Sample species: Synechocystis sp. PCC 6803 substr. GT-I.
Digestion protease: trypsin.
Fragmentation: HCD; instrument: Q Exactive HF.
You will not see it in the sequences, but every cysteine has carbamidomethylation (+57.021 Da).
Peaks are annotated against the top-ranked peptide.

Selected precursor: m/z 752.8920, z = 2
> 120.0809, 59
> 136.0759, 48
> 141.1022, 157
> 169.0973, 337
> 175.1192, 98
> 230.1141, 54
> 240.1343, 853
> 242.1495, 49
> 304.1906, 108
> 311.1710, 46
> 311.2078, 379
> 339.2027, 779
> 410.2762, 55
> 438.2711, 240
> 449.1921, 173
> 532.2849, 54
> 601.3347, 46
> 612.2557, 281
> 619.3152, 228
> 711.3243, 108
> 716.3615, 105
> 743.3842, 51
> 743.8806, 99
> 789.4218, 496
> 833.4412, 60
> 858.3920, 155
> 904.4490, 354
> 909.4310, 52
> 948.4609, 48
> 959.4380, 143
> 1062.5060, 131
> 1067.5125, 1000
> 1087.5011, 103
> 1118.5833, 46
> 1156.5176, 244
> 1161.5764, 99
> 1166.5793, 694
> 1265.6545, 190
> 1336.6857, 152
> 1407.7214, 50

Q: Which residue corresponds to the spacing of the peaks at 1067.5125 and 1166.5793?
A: The residue mass of valine (V) is 99.0684, which matches the gap of 99.0668.

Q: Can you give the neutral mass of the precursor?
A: M = (m/z − 1.00728) × 2 = 1503.769 Da.

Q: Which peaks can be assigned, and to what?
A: 175.1192 is y1 +R; 532.2849 is y5; 619.3152 is y6 +S; 789.4218 is y8 +GI; 904.4490 is y9 +D; 1067.5125 is y10 +Y; 1166.5793 is y11 +V; 1265.6545 is y12 +V; 1336.6857 is y13 +A; 1407.7214 is y14 +A; 169.0973 is b2 +PA; 240.1343 is b3 +A; 339.2027 is b4 +V; 438.2711 is b5 +V; 601.3347 is b6 +Y; 716.3615 is b7 +D; 141.1022 is a2; 311.2078 is a4; 410.2762 is a5; 743.8806 is precursor-H2O^2+; 230.1141 is int(SAA); 242.1495 is int(AAV); 136.0759 is imm(Y)

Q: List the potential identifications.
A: PAAVVYDGISAAQSR
P(correct): 99%
Close rivals: none

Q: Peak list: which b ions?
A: b2, b3, b4, b5, b6 and b7.